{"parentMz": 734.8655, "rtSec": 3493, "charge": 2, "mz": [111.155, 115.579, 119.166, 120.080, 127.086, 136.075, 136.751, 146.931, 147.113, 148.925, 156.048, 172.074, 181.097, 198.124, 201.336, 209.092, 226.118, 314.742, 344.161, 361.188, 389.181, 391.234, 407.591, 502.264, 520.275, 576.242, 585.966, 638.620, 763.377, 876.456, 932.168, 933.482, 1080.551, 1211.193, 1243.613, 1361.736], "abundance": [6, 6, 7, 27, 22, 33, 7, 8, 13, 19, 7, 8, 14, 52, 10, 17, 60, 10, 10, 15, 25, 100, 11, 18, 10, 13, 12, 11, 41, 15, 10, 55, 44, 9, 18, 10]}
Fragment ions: 147.113 (y1), 391.234 (y3), 520.275 (y4), 876.456 (y7), 933.482 (y8), 1080.551 (y9), 1243.613 (y10), 226.118 (b2), 389.181 (b3), 763.377 (b7), 502.264 (y4-18), 209.092 (b2-17), 576.242 (b5-17), 127.086 (a1), 198.124 (a2), 361.188 (a3), 120.080 (Imm-F), 136.075 (Imm-Y)
Top candidate: [Delta:H(2)C(2)]-QAYFGLGWEPFK, 0.75
Precursor neutral mass: 1467.716 Da

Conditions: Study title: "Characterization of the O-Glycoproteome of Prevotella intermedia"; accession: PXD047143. Source organism: Prevotella intermedia ATCC 25611 = DSM 20706. Conditions of this sample: strain: ATCC 25611. Enzyme: trypsin. MS used: Orbitrap Fusion Lumos.